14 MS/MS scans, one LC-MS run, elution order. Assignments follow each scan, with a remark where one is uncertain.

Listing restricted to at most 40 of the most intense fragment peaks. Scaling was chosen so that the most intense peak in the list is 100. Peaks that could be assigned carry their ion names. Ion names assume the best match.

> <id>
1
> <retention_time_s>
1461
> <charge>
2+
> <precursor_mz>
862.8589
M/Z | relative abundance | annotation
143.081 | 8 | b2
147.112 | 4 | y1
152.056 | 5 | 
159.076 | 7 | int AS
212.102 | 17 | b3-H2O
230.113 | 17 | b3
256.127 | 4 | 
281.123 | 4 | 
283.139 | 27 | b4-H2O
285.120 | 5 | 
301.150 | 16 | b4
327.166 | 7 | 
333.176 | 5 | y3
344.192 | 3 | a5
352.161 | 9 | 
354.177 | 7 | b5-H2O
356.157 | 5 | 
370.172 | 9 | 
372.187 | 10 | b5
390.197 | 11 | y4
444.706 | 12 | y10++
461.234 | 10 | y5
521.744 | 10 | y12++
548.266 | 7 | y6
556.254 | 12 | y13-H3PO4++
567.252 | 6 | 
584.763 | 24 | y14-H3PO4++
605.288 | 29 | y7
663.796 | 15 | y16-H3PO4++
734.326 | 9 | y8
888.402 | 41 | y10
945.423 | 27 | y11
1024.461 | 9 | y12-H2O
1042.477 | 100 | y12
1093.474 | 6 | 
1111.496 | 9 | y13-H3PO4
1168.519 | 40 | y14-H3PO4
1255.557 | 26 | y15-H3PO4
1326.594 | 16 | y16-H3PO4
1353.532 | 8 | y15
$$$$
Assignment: AASAASGS[Phospho]PGPGEGSAGGEK
Estimated confidence: confident

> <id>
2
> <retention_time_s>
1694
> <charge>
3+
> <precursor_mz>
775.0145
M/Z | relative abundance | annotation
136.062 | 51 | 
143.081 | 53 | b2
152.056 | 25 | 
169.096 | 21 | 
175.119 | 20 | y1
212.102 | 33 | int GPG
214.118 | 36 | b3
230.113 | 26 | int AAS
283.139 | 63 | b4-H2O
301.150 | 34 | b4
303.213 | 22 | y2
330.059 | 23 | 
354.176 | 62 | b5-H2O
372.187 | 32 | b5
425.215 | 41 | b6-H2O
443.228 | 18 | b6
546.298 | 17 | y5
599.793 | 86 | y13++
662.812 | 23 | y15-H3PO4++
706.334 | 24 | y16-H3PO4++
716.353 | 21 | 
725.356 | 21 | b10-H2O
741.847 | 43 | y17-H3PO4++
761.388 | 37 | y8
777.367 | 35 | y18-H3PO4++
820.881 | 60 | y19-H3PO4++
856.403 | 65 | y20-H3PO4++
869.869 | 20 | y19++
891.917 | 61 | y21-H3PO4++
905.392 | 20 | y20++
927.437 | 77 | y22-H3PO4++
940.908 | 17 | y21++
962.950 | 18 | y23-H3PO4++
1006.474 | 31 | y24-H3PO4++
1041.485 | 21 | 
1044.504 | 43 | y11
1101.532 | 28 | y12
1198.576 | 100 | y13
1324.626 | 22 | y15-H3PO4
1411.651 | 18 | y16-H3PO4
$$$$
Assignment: AAASAAAASAASGS[Phospho]PGPGEGSAGGEKR
Estimated confidence: confident

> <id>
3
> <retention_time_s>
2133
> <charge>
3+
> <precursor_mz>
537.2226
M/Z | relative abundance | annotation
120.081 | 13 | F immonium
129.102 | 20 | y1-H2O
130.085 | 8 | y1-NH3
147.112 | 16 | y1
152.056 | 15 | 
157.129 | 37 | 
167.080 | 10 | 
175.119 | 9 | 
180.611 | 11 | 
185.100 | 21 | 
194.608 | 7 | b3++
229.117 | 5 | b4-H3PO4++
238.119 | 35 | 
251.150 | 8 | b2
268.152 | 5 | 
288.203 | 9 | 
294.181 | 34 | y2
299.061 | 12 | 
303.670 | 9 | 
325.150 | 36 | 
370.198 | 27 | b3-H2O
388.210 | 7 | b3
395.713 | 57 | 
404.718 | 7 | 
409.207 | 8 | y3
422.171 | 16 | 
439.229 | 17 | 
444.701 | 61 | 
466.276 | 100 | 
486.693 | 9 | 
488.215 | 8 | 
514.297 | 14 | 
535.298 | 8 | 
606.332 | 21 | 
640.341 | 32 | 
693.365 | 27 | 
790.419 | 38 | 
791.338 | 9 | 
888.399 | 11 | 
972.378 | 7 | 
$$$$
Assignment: HIHS[Phospho]SSDDEIDFK
Estimated confidence: likely
Competing matches: HIHSSS[Phospho]DDEIDFK (unlikely); HIHSS[Phospho]SDDEIDFK (unlikely)
Same sequence; the site is what is uncertain.

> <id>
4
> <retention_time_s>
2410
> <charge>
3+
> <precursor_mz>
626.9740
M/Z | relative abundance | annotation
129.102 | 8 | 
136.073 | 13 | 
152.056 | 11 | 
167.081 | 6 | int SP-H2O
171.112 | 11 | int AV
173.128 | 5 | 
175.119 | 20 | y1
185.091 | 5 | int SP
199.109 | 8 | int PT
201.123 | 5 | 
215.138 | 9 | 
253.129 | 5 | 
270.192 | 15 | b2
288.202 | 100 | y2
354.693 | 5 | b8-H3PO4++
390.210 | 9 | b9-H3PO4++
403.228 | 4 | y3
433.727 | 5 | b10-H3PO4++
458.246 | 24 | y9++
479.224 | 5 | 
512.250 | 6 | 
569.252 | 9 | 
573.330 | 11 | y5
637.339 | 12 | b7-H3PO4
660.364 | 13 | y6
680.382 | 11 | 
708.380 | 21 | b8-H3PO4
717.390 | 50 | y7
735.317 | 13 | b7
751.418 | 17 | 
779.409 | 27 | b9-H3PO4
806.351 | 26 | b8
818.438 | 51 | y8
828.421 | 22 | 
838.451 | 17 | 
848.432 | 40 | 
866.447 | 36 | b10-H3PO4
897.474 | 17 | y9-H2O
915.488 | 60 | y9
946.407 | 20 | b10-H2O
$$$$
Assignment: RLPS[Phospho]GSGAASPTGSAVDIR
Estimated confidence: possible
Competing matches: RLPSGS[Phospho]GAASPTGSAVDIR (possible)
Same sequence; the site is what is uncertain.

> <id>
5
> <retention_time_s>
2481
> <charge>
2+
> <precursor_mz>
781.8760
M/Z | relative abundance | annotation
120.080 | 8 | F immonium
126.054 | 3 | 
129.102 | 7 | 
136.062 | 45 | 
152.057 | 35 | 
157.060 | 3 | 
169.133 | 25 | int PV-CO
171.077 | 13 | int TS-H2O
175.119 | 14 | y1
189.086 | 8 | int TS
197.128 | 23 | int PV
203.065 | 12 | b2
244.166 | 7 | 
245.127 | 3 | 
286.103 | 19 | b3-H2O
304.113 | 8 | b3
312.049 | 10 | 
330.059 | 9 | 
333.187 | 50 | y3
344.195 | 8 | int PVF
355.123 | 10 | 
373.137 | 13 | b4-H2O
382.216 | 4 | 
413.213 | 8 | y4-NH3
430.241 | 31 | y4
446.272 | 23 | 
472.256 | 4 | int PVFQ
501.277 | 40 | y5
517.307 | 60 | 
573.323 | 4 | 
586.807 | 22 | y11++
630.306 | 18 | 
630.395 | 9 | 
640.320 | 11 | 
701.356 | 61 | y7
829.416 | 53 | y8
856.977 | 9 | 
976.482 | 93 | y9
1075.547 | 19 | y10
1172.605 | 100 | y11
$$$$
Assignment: SDTSPVFQAEAPSAR
Estimated confidence: confident

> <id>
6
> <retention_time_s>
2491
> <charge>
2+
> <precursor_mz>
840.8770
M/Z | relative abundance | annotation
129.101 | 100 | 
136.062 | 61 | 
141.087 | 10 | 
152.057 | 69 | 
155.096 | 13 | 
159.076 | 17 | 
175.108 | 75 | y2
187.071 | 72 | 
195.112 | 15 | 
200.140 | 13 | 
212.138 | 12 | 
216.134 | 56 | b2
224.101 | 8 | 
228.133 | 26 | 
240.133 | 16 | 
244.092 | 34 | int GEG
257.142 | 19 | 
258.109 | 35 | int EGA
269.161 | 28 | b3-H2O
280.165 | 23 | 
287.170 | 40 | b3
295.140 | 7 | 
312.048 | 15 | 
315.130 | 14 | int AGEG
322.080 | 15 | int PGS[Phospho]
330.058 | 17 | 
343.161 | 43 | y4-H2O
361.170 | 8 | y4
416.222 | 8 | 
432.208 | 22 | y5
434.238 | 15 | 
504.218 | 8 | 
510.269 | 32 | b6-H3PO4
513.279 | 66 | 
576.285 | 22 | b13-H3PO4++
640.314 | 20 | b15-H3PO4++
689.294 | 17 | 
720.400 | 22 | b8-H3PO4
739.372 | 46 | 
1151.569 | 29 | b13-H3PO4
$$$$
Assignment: SKAPGS[Phospho]PLSSEGAAGEGV
Estimated confidence: likely
Competing matches: SKAPGSPLS[Phospho]SEGAAGEGV (unlikely)
Same sequence; the site is what is uncertain.

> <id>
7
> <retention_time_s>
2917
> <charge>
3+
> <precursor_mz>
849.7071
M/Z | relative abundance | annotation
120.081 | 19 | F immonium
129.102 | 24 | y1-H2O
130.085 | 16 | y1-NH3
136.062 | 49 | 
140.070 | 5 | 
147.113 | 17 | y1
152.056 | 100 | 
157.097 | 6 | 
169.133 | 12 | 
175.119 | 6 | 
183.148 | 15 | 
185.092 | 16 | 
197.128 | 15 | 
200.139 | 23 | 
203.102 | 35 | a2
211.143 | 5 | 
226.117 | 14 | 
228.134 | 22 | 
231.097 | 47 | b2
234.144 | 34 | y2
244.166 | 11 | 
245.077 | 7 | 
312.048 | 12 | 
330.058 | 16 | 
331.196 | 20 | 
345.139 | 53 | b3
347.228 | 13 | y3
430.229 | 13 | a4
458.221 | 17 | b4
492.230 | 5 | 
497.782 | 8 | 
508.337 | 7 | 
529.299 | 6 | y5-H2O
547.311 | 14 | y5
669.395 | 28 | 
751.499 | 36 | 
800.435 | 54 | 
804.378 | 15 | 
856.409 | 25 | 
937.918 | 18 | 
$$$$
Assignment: TENLVLSSHTGFC[Carbamidomethyl]QS[Phospho]SGDEALSK
Estimated confidence: possible
Competing matches: TENLVLSSHTGFC[Carbamidomethyl]QSS[Phospho]GDEALSK (possible)
Same sequence; the site is what is uncertain.

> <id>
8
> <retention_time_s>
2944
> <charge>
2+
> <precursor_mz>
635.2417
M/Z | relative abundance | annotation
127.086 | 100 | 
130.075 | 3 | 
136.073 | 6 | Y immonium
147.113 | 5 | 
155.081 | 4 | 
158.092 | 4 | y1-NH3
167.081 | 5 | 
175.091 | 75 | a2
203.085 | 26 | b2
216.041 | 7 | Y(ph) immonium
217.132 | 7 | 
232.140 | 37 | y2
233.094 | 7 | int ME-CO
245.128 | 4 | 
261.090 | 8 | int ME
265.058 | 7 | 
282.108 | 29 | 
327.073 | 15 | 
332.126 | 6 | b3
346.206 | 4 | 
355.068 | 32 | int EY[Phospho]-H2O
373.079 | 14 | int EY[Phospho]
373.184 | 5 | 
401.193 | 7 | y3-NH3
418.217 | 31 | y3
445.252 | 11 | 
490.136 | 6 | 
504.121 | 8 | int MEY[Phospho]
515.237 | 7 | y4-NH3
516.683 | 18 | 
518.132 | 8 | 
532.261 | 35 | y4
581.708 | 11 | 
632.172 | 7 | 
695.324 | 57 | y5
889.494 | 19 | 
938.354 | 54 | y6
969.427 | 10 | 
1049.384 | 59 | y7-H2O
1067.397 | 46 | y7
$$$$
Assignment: AMEY[Phospho]YNWGR
Estimated confidence: confident

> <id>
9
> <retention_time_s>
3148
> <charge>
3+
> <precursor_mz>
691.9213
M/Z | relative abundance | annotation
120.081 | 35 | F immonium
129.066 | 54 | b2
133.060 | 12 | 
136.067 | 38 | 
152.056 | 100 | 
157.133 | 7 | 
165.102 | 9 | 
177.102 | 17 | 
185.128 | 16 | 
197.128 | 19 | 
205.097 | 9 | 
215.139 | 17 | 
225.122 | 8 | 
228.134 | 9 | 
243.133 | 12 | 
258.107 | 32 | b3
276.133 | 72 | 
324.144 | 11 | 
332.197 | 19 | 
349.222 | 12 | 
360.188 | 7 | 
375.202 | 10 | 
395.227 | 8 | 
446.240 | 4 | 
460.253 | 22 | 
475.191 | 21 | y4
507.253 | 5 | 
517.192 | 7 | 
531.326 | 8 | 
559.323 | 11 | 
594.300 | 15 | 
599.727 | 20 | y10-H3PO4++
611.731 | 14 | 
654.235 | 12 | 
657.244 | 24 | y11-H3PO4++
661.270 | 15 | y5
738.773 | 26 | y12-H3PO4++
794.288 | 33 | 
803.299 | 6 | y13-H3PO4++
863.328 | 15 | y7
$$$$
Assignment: GAELEYDS[Phospho]EHSDWHGFD
Estimated confidence: probable

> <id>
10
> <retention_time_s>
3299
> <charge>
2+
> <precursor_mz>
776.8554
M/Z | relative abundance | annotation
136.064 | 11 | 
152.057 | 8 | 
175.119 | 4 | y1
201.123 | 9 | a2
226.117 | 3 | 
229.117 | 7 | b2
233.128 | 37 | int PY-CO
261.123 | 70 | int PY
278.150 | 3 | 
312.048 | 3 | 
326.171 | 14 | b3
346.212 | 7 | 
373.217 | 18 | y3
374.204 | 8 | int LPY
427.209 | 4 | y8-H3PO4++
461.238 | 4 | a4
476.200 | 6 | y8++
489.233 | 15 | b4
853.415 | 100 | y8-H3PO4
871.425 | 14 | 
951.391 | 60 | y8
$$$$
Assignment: DLPYIPAENS[Phospho]PTR
Estimated confidence: confident

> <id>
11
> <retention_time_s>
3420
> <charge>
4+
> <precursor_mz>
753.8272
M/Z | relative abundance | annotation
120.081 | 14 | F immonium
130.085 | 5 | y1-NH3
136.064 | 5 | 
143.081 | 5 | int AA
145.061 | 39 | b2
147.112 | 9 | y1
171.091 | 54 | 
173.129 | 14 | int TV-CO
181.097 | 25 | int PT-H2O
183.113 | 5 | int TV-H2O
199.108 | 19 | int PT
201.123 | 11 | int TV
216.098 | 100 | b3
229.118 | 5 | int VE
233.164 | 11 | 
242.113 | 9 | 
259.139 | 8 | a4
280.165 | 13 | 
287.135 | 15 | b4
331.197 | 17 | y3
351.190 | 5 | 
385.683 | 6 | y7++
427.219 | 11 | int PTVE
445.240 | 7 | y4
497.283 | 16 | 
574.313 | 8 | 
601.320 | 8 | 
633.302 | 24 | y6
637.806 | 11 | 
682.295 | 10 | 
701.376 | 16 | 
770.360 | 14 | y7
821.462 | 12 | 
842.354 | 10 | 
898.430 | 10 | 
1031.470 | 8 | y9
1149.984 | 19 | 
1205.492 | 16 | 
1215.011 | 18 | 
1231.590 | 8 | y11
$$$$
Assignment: SGAAPTVEMDEELHY[Phospho]ASLNFHGMNPSK
Estimated confidence: likely
Competing matches: SGAAPT[Phospho]VEMDEELHYASLNFHGMNPSK (unlikely); SGAAPTVEMDEELHYAS[Phospho]LNFHGMNPSK (unlikely)
Same sequence; the site is what is uncertain.

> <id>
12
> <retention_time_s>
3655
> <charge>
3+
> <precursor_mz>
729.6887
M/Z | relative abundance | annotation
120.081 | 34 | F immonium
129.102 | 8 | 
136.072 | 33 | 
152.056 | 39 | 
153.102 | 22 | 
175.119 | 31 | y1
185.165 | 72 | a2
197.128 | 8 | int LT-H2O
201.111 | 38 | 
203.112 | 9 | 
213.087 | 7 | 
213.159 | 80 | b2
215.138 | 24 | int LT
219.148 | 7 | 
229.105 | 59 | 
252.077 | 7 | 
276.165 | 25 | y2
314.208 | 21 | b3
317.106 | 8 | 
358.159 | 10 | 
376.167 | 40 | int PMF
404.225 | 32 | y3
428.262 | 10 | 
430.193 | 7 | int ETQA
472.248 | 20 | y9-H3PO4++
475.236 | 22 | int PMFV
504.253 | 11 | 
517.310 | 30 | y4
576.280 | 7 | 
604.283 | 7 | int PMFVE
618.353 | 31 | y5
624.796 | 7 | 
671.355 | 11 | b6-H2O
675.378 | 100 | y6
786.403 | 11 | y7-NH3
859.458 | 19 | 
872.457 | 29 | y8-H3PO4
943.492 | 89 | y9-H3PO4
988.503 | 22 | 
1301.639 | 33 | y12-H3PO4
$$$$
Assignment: VLTPMFVETQAS[Phospho]QGTLQTR
Estimated confidence: confident

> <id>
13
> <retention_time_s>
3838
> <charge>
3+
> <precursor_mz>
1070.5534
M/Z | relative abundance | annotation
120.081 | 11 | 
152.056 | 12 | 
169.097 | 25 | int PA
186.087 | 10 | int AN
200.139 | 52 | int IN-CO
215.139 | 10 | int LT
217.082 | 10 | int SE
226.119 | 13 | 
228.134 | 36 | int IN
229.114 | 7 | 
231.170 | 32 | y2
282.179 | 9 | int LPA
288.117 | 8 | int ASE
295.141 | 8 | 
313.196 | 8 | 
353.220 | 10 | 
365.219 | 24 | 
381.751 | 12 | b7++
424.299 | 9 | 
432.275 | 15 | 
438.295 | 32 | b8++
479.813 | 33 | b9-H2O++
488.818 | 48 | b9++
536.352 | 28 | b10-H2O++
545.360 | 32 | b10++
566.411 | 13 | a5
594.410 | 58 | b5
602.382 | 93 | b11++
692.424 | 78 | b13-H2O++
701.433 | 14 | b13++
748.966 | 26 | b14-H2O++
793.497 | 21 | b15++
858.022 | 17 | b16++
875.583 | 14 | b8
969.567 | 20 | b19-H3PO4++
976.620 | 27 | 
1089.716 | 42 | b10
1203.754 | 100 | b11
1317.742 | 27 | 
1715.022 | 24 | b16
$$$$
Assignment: RKPVLPALTINPTIAEGPS[Phospho]PTSEGASEANLV
Estimated confidence: likely

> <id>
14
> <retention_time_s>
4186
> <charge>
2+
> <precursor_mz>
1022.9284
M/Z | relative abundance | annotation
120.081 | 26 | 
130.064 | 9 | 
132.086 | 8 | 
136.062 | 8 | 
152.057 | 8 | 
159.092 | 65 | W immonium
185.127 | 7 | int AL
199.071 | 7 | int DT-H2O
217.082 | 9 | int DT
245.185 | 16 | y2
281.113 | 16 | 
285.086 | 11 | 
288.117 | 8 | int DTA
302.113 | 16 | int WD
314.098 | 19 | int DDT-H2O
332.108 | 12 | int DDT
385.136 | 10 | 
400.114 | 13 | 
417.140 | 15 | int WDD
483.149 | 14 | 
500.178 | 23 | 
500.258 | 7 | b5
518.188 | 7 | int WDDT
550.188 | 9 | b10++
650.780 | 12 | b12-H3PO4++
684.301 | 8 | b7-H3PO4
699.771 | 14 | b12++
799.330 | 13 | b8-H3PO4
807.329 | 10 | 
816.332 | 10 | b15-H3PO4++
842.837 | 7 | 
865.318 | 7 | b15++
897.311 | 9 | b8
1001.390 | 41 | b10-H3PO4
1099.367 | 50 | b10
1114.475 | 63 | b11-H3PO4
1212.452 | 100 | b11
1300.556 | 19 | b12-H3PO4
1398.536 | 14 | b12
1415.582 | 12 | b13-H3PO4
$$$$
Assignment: RGTGQS[Phospho]DDSDIWDDTALI
Estimated confidence: confident

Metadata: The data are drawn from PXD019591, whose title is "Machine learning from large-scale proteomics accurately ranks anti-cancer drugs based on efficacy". Sample species: Homo sapiens. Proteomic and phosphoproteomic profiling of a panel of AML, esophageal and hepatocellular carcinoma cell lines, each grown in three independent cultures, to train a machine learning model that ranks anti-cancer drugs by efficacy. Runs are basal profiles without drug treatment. The sample: material: cancer cell line. Enzymatic digestion was performed using trypsin. For these measurements the instrument was Q Exactive Plus.